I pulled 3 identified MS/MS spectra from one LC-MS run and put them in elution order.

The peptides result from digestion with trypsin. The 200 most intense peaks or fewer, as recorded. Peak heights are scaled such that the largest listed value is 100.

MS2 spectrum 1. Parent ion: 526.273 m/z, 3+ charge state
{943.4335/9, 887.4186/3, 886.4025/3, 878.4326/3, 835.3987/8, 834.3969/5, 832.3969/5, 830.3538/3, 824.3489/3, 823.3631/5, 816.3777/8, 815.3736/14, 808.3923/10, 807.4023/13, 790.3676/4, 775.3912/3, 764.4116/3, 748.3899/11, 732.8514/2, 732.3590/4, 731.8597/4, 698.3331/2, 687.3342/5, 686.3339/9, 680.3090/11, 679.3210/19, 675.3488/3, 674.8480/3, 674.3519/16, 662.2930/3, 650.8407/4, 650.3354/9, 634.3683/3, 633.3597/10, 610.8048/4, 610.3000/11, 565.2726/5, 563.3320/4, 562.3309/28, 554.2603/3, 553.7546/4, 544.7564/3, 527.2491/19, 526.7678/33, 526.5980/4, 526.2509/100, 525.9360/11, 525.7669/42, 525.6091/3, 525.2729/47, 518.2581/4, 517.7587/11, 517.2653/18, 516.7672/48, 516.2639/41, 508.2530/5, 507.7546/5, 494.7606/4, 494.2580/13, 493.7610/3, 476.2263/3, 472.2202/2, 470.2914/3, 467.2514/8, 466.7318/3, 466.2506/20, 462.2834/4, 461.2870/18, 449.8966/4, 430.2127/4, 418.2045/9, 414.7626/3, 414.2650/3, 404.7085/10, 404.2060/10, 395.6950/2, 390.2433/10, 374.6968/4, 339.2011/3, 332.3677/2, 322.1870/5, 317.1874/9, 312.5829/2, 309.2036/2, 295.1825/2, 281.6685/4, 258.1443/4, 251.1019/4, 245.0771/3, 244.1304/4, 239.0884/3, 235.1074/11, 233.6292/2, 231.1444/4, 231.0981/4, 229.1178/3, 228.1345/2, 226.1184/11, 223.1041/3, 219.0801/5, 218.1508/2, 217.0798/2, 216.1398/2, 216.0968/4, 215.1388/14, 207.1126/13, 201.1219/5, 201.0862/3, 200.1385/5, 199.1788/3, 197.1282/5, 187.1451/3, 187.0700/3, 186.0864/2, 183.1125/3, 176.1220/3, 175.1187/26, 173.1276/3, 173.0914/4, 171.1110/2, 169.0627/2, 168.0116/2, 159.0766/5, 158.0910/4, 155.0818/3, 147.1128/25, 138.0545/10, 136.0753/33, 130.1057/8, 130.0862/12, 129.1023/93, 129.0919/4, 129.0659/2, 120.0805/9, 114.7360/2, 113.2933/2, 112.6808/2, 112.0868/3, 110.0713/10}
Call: LDKINDEDATASKR selected as M+1
ID confidence: 99%
Share of listed intensity explained: 20%
Bonds covered: 10 of 13
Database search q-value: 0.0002
Order taken from the database: N5-E7, S12-K13
Marked peaks:
175.1187 y1+ +R
390.2433 y3+ +SK
461.2870 y4+ +A
231.1444 y4++
562.3309 y5+ +T
281.6685 y5++
633.3597 y6+ +A
317.1874 y6++
748.3899 y7+ +D
374.6968 y7++
553.7546 y10++ +NDE
610.3000 y11++ +I
674.3519 y12++ +K
449.8966 y12+++
731.8597 y13++ +D
229.1178 b2+ +LD
470.2914 b4+ +KI
943.4335 b8+
472.2202 b8++
158.0910 y1-NH3+
430.2127 y8-H2O++
544.7564 y10-H2O++
339.2011 b3-H2O+
201.1219 a2+
525.9360 p+++
226.1184 internal ATA-H2O
244.1304 internal ATA
112.0868 imm(R-NH3)
176.1220 y1+ 13C
554.2603 y10++ 13C
563.3320 y5+ 13C
610.8048 y11++ 13C
634.3683 y6+ 13C
674.8480 y12++ 13C
675.3488 y12++ 13C2
732.3590 y13++ 13C

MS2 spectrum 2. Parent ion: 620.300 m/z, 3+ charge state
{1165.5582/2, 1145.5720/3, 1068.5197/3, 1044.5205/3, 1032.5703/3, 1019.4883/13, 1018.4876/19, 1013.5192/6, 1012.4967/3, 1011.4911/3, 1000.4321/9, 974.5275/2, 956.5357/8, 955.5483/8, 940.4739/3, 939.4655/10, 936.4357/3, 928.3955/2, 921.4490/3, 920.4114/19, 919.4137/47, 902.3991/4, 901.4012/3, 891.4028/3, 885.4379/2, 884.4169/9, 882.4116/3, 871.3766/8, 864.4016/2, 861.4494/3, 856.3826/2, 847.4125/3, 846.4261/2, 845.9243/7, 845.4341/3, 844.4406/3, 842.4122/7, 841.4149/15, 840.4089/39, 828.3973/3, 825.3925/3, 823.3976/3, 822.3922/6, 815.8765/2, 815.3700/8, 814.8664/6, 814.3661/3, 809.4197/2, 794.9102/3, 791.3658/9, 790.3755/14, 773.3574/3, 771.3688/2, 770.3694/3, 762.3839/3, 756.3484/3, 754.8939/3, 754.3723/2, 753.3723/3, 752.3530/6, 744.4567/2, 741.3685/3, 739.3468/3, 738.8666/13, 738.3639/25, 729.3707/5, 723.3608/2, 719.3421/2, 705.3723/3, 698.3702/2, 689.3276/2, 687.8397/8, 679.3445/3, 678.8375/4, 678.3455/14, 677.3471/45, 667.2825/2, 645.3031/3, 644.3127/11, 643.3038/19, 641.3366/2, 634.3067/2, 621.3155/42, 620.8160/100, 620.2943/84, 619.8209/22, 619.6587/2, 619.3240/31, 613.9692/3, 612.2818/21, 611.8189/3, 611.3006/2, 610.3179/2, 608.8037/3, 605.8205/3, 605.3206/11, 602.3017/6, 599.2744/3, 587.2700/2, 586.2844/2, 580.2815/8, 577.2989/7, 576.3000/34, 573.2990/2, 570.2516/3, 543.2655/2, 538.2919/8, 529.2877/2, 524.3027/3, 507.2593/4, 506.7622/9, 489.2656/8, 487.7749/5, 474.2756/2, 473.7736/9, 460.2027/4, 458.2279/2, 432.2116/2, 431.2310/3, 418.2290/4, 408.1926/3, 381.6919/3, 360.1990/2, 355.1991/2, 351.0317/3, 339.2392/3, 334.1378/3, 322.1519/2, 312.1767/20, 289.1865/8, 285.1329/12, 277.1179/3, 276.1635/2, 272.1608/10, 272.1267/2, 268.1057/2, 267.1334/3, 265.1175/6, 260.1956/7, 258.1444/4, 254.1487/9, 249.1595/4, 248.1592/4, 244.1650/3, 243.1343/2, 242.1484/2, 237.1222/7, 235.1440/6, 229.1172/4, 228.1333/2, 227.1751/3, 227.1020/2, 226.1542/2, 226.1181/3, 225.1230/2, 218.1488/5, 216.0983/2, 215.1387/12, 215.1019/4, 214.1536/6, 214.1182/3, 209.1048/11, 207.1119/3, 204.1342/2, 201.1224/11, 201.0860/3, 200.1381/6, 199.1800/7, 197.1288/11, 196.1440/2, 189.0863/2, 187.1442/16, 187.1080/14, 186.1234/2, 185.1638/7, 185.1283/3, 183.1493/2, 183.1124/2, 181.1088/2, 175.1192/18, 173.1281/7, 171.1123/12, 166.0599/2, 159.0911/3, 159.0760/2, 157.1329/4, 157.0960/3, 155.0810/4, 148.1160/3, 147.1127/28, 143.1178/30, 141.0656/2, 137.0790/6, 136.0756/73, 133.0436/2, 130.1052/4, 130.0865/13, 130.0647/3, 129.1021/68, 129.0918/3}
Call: KAEEQGFEVYTSAEAAK selected as M+1
ID confidence: 99%
Share of listed intensity explained: 39%
Bonds covered: 14 of 16
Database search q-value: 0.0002
Order taken from the database: K1-A2
Marked peaks:
147.1127 y1+ +K
218.1488 y2+ +A
289.1865 y3+ +A
418.2290 y4+ +E
489.2656 y5+ +A
576.3000 y6+ +S
677.3471 y7+ +T
840.4089 y8+ +Y
1068.5197 y10+ +EV
200.1381 b2+ +KA
458.2279 b4+ +EE
586.2844 b5+ +Q
643.3038 b6+ +G
322.1519 b6++
790.3755 b7+ +F
919.4137 b8+ +E
1018.4876 b9+ +V
129.1021 y1-H2O+
130.0865 y1-NH3+
201.1224 y2-NH3+
272.1608 y3-NH3+
822.3922 y8-H2O+
756.3484 y14-H2O++
183.1124 b2-NH3+
285.1329 b5-NH3++
901.4012 b8-H2O+
613.9692 p-H2O+++
141.0656 internal SA-H2O
159.0760 internal SA
189.0863 internal TS
201.0860 internal AE
229.1172 internal EV
237.1222 internal YT-CO
265.1175 internal YT
277.1179 internal FE
334.1378 internal GFE
136.0756 imm(Y)
130.1052 y1-H2O+ 13C
137.0790 imm(Y) 13C
148.1160 y1+ 13C
577.2989 y6+ 13C
644.3127 b6+ 13C
678.3455 y7+ 13C
679.3445 y7+ 13C2
823.3976 y8-H2O+ 13C
841.4149 y8+ 13C
842.4122 y8+ 13C2
902.3991 b8-H2O+ 13C
920.4114 b8+ 13C
1019.4883 b9+ 13C

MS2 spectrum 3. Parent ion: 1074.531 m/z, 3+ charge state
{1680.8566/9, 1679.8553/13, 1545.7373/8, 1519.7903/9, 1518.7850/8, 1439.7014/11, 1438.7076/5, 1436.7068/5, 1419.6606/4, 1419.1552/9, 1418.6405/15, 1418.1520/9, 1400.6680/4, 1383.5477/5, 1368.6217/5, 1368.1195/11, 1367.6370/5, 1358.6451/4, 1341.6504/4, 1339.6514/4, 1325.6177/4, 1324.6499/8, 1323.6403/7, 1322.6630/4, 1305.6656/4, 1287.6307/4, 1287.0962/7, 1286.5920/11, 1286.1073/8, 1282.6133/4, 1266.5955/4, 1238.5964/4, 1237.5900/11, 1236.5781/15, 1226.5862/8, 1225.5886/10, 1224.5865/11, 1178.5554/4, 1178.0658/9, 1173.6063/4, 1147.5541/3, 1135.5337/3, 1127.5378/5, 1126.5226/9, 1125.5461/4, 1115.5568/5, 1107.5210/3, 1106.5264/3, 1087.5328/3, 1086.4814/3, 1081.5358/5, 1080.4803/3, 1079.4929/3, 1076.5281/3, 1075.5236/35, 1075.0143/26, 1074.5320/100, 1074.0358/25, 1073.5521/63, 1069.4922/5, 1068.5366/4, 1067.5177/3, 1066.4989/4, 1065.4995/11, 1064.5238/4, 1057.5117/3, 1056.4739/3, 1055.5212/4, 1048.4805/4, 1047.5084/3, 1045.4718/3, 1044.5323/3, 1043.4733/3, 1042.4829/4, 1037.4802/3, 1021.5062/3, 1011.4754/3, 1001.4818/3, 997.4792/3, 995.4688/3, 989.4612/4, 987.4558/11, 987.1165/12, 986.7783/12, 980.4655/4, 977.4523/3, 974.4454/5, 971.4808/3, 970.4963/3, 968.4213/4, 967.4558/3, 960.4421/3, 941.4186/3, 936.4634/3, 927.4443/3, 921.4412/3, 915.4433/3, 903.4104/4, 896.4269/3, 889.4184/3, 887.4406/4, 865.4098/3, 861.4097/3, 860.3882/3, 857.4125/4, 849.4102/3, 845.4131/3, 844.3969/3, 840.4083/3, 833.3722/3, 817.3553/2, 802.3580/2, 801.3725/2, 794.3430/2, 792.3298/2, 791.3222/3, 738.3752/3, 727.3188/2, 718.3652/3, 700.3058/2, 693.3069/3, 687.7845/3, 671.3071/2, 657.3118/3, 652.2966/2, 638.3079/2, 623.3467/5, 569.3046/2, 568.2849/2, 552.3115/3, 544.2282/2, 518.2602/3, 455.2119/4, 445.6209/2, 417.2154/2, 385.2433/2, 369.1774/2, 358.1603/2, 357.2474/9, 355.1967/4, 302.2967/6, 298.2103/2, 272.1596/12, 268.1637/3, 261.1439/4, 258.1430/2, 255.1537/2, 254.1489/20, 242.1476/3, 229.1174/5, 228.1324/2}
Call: LSAITYTDDMMANIGSVLNQTLEDAGGKYK selected as M+2
ID confidence: 90%
Share of listed intensity explained: 18%
Bonds covered: 13 of 29
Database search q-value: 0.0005
Order taken from the database: L1-A3, T7-D8, M10-I14, G15-V17, N19-Q20, T21-E23, G26-K30
Marked peaks:
552.3115 y5+
623.3467 y6+ +A
738.3752 y7+ +D
1081.5358 y10+ +TLE
1323.6403 y12+ +NQ
1436.7068 y13+ +L
1679.8553 y16+ +GSV
1178.0658 y22++
1286.1073 y24++ +TD
1367.6370 y25++ +Y
1418.1520 y26++ +T
272.1596 b3+ +LSA
385.2433 b4+ +I
980.4655 b9+
849.4102 y8-H2O+
1064.5238 y10-NH3+
1518.7850 y14-NH3+
1358.6451 y25-H2O++
254.1489 b3-H2O+
357.2474 a4+
258.1430 internal IGS
358.1603 internal LED
255.1537 b3-H2O+ 13C
1324.6499 y12+ 13C
1519.7903 y14-NH3+ 13C
1680.8566 y16+ 13C